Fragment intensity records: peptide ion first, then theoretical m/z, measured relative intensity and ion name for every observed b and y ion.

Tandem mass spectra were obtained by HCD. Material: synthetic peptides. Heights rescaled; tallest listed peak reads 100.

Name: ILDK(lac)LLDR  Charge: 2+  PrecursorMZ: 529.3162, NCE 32
175.119, 57 (y1)
227.175, 24 (b2)
290.146, 11 (y2)
342.202, 13 (b3)
358.719, 5 (y5++)
403.230, 23 (y3)
416.232, 12 (y6++)
442.260, 1 (b7++)
472.774, 2 (y7++)
516.314, 19 (y4)
542.318, 4 (b4)
716.430, 25 (y5)
831.457, 100 (y6)
883.513, 1 (b7)
944.541, 27 (y7)

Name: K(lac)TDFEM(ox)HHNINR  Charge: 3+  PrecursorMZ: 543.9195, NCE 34
175.119, 73 (y1)
289.162, 52 (y2)
302.171, 16 (b2)
327.178, 25 (y5++)
395.707, 22 (y6++)
402.246, 24 (y3)
417.198, 12 (b3)
469.225, 22 (y7++)
516.289, 64 (y4)
533.746, 13 (y8++)
607.280, 33 (y9++)
653.348, 100 (y5)
664.794, 49 (y10++)
715.318, 62 (y11++)
790.407, 48 (y6)
937.442, 7 (y7)

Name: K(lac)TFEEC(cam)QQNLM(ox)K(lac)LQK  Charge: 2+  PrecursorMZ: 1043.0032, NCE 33
147.113, 25 (y1)
275.171, 68 (y2)
302.171, 93 (b2)
388.255, 64 (y3)
449.239, 100 (b3)
578.282, 47 (b4)
588.372, 98 (y4)
735.407, 49 (y5)
962.534, 60 (y7)
1090.593, 36 (y8)

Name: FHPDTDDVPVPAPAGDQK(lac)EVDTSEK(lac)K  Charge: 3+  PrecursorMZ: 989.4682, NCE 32
143.071, 2 (b2++)
147.113, 24 (y1)
285.135, 18 (b2)
347.229, 16 (y2)
382.187, 5 (b3)
414.662, 4 (b7++)
464.196, 8 (b8++)
476.271, 5 (y3)
497.214, 2 (b4)
512.722, 15 (b9++)
562.256, 1 (b10++)
563.304, 20 (y4)
610.783, 1 (b11++)
664.351, 17 (y5)
668.336, 3 (y10++)
713.289, 1 (b6)
779.378, 27 (y6)
816.370, 1 (b16++)
828.316, 10 (b7)
838.405, 100 (y14++)
873.923, 15 (y15++)
878.447, 10 (y7)
880.400, 1 (b17++)
922.450, 48 (y16++)
927.384, 78 (b8)
980.458, 3 (b18++)
1007.489, 7 (y8)
1024.437, 7 (b9)
1070.044, 3 (y19++)
1123.505, 48 (b10)
1207.605, 9 (y9)
1220.558, 2 (b11)
1291.595, 15 (b12)
1335.664, 3 (y10)
1450.691, 3 (y11)
1507.712, 10 (y12)
1578.749, 7 (y13)
1675.802, 14 (y14)
1746.839, 1 (y15)